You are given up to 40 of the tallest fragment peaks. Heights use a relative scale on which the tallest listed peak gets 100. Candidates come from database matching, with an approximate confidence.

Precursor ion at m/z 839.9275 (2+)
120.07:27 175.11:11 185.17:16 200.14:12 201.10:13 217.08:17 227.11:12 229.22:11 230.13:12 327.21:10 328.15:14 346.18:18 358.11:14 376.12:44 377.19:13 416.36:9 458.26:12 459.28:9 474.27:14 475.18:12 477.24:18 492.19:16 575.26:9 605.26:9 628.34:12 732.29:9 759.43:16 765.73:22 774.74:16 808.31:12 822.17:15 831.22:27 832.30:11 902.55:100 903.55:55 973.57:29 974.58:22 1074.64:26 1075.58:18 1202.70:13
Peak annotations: 175.11 -> y1 +R | 492.19 -> y4 +STE | 902.55 -> y8 | 973.57 -> y9 +A | 1074.64 -> y10 +T | 1202.70 -> y12 +GA | 774.74 -> y15(2+) +PFT | 229.22 -> b2 +MP | 376.12 -> b3 +F | 477.24 -> b4 +T | 605.26 -> b6 +GA | 474.27 -> y4-18 | 358.11 -> b3-18 | 759.43 -> b8-18 | 201.10 -> a2 | 831.22 -> prec-18(2+) | 120.07 -> F immonium | 377.19 -> b3 isotope | 903.55 -> y8 isotope | 974.58 -> y9 isotope | 1075.58 -> y10 isotope
Match: MPFTGATAPLTVSTER
How sure: near certain
PTMs: none
Elemental formula: C73H119N19O24S
Bond coverage: 9 of 15
Protein match: Aspartyl protease family protein (N4G62_02140, A0ABU5LM82)
Measured neutral mass: 1677.840 Da
Residues the ladder does not order: G5-A6, P9-V12, S13-E15

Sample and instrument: Organisms in this study: Rhizobium sp. Leaf68 and Sphingomonas sp. Leaf257. Digestion enzyme: trypsin. Spectra were acquired by HCD fragmentation; the instrument was Orbitrap Fusion. MS2 resolution: low (0.5 m/z tolerance).